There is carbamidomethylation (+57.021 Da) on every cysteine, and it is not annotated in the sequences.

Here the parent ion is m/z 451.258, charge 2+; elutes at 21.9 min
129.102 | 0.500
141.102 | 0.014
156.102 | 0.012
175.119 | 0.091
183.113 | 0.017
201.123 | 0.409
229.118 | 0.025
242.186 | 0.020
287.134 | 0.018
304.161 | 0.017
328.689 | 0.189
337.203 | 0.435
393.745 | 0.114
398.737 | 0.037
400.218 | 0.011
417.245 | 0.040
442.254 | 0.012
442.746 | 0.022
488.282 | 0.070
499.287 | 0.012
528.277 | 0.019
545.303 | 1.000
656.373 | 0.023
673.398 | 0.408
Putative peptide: DIKGALER - firm, 99%
Mods: none | Theoretical neutral mass: 900.5029 Da | Share of listed intensity explained: 83% | Precursor neutral mass: 900.501 Da | Order not fixed by the main ion series: none
Fragment assignments:
175.12 y1
201.12 a2
229.12 b2
242.19 internal IK
287.13 y2-NH3
304.16 y2
328.69 y6-NH3 2+
337.20 y6 2+
393.75 y7 2+
400.22 y3-NH3
417.25 y3
442.25 parent-H2O 2+
442.75 parent-NH3 2+
488.28 y4
528.28 y5-NH3
545.30 y5
656.37 y6-NH3
673.40 y6

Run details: Conditions of this sample: run type: standard. Fragmented by HCD. Sample: chemically synthesised peptides.